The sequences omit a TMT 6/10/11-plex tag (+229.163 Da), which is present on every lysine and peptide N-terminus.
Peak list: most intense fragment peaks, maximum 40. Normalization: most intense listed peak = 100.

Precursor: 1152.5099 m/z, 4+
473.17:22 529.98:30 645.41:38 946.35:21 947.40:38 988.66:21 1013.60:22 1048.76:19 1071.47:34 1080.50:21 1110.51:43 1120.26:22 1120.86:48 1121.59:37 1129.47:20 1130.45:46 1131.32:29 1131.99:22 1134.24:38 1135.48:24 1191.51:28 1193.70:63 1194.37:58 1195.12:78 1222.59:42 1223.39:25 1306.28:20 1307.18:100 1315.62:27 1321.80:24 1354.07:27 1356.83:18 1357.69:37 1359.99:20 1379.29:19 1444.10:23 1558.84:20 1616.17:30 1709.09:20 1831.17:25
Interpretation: NTNTPNNWDTAFGHPQAYQGPATGDDDDWDEDWDGPK as its M+1 isotope (20%); or NTNTPNN[Deamidated]WDTAFGHPQAYQGPATGDDDDWDEDWDGPK (15%); or NTNTPN[Deamidated]NWDTAFGHPQAYQGPATGDDDDWDEDWDGPK (15%); or NTN[Deamidated]TPNNWDTAFGHPQAYQGPATGDDDDWDEDWDGPK (15%); or other (35%)
Fragment assignments under the best match: 473.17: y2, 645.41: y4, 946.35: y6, 947.40: y14^2, 1048.76: b17^2, 1110.51: y18^2, 1130.45: b18^2, 1194.37: b19^2, 1222.59: b20^2, 1616.17: b28^2, 1709.09: b29^2 or y29-H2O^2, 1831.17: b31^2

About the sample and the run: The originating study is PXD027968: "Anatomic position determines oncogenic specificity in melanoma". The sample is from Homo sapiens. Recorded for this sample: strain: WM3918; material: melanoma cells; genotype: CRKL overexpression; extract: anti-V5 immunoprecipitation; multiplexed groups: V5-tagged CRKL bait (6 replicates) and untagged CRKL control (5 replicates). The protein sample was treated with trypsin for digestion. Mass spectrometer Orbitrap Fusion Lumos, fragmentation CID. Low-resolution MS/MS; allow 0.5 m/z on fragment masses.